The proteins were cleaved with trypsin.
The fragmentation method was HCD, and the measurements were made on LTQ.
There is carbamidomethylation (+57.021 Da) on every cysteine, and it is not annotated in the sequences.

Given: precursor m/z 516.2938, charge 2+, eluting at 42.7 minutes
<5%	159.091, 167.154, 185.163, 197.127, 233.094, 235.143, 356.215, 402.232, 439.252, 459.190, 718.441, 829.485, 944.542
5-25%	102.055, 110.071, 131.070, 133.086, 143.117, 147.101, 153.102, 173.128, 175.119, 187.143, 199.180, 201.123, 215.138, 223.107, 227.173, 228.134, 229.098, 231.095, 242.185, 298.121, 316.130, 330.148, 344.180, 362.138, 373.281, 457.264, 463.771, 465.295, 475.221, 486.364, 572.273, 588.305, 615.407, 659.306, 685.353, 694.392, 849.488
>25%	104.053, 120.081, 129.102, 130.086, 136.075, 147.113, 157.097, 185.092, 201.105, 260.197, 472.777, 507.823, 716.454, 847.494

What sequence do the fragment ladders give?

The 2+ precursor at m/z 516.2938 corresponds to a neutral mass of 1030.573 Da.

Beginning at water plus a proton (19.018), read the y ions from the C-terminus:
y1 147.113: +128.095 = K
y2 260.197: +113.084 = L/I
y3 373.281: +113.084 = L/I
y4 486.364: +113.083 = L/I
y5 615.407: +129.043 = E
y6 716.454: +101.047 = T
y7 847.494: +131.040 = M
y8 944.542: +97.048 = P
Remainder from the last y ion to MH+: 87.04 = S

Reading the b ions from the N-terminus, with a proton (1.007) as the start:
b2 185.092: +184.085 = a gap, perhaps P + S
b3 316.130: +131.038 = M
b 659.306: +343.176 = a gap of unknown composition
Beyond the last b ion, up to the whole peptide (MH+, less water): 354.26 = a gap of unknown composition

SPMTELLLK matches; calculated mass 1030.573 Da. Note that the steps do not separate L from I.

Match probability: 99%
Fragment annotation: 102.055: immonium E, 104.053: immonium M, 129.102: y1-H2O, 130.086: y1-NH3, 147.113: y1, 157.097: a2, 185.092: b2, 199.180: int LL-CO, 201.105: int PM-CO, 227.173: int LL, 229.098: int PM, 231.095: int TE, 233.094: int MT, 242.185: y2-H2O, 260.197: y2, 298.121: b3-H2O, 316.130: b3, 330.148: int PMT, 344.180: int TEL, 356.215: int ELL, 362.138: int MTE, 373.281: y3, 457.264: int TELL, 459.190: int PMTE, 463.771: y8-H2O++, 472.777: y8++, 475.221: int MTEL, 486.364: y4, 572.273: int PMTEL, 615.407: y5, 659.306: b6, 685.353: int PMTELL, 716.454: y6, 829.485: y7-H2O, 847.494: y7, 944.542: y8